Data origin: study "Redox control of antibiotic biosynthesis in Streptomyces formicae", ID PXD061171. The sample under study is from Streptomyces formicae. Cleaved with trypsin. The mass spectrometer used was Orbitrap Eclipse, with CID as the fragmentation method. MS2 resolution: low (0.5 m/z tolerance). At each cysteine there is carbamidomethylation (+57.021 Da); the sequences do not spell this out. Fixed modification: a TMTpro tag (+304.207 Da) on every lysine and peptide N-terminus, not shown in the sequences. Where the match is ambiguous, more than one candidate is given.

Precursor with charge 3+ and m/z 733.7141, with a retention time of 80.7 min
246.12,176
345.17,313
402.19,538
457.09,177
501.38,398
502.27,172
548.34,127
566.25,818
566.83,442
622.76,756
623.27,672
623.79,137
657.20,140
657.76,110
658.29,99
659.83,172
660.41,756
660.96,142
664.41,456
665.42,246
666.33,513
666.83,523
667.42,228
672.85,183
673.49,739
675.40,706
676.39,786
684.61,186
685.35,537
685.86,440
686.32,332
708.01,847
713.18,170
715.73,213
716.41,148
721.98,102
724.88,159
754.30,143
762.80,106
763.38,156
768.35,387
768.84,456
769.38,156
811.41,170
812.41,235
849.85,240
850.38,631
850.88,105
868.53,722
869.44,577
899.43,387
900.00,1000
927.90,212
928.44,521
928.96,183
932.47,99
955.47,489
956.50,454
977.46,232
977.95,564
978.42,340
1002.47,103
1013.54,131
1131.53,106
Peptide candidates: {"DSPAPTEELSGFYVGVAR": 0.99}
Calculated monoisotopic mass: 2198.1180 Da; Mass error: +1.1 ppm; Explained intensity: 38%; Bonds covered: 11 of 17; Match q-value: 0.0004; Source protein: SAM-dependent methyltransferase (KY5_0678, A0A291Q2J1); Protein positions: 242-259; Species: Streptomyces formicae
Assignments: y2 at 246.12 | y3 at 345.17 | y4 at 402.19 | y5 at 501.38 | y5 13C at 502.27 | b9²⁺ at 622.76 | y6 at 664.41 | y6 13C at 665.42 | b10²⁺ at 666.83 | b4 at 675.40 | b11-H2O²⁺ at 685.86 | y14²⁺ at 763.38 | b12²⁺ at 768.84 | y7 at 811.41 | b13²⁺ at 849.85 | y8 at 868.53 | b14²⁺ at 899.43 | b15²⁺ at 928.44 | y9 at 955.47 | b16²⁺ at 977.95 | b7 at 1002.47 | b8 at 1131.53